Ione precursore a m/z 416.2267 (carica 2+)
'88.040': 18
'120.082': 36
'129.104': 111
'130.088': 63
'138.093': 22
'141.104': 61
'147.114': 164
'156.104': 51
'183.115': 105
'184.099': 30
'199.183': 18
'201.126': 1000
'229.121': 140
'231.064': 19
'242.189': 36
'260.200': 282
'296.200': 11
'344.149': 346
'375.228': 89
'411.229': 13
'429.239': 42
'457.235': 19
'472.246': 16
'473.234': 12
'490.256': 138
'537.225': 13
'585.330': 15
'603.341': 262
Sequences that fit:
1. DLLDDLK, probability 85%
PTMs: none
Elemental formula: C36H62N8O14
Theoretical neutral mass: 830.4385 Da
Precursor error: +0.4 ppm
Matched intensity: 88%
Bonds covered: 5 of 6
Measured neutral mass: 830.439 Da
Ions assigned:
'88.040': 18 <a(1)>
'120.082': 36 <?>
'129.104': 111 <y(1)-H2O>
'130.088': 63 <y(1)-NH3>
'138.093': 22 <?>
'141.104': 61 <?>
'147.114': 164 <y(1)>
'156.104': 51 <?>
'183.115': 105 <?>
'184.099': 30 <?>
'199.183': 18 <?>
'201.126': 1000 <a(2)>
'229.121': 140 <b(2)>
'231.064': 19 <internal DD>
'242.189': 36 <y(2)-H2O>
'260.200': 282 <y(2)>
'296.200': 11 <?>
'344.149': 346 <internal LDD>
'375.228': 89 <y(3)>
'411.229': 13 <?>
'429.239': 42 <a(4)>
'457.235': 19 <b(4)>
'472.246': 16 <y(4)-H2O>
'473.234': 12 <y(4)-NH3>
'490.256': 138 <y(4)>
'537.225': 13 <?>
'585.330': 15 <y(5)-H2O>
'603.341': 262 <y(5)>

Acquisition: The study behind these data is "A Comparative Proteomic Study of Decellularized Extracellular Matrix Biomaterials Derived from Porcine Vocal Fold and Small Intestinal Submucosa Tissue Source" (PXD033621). The sample was sourced from Sus scrofa. The sample: material: small intestinal submucosa; treatment: decellularized (commercial). Enzyme: trypsin. MS/MS acquired on Orbitrap Fusion.